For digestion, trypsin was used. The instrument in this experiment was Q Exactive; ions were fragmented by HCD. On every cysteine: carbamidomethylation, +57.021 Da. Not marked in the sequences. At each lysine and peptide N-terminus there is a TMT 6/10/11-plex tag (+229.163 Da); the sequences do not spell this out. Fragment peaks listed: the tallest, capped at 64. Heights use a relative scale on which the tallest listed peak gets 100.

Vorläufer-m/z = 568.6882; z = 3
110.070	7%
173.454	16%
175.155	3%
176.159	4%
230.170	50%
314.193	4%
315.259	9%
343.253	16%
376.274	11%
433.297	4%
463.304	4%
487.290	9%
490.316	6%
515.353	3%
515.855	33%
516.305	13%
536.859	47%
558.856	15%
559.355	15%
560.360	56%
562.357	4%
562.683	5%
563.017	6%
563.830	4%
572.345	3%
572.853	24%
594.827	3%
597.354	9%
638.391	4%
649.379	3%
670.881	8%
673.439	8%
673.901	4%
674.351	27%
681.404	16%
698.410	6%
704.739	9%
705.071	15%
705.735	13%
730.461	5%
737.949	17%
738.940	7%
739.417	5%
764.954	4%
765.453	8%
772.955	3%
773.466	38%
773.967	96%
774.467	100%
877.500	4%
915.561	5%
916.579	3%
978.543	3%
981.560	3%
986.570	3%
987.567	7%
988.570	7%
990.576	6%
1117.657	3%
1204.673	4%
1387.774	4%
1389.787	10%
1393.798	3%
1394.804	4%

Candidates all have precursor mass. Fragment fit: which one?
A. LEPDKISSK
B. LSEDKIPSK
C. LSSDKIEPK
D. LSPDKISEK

Answer: B (LSEDKIPSK). Matched ions (b and y): 4 for A, 10 for B, 4 for C and 3 for D.

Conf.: near certain
Explained peaks: 230.17 = tag ion, 315.26 = a1, 343.25 = b1, 376.27 = y1, 463.30 = y2, 515.86 = y5²⁺, 516.31 = b5²⁺, 560.36 = y3, 562.68 = parent-H2O³⁺, 563.02 = parent-NH3³⁺, 572.85 = b6²⁺, 673.44 = y4, 674.35 = b4, 681.40 = y8²⁺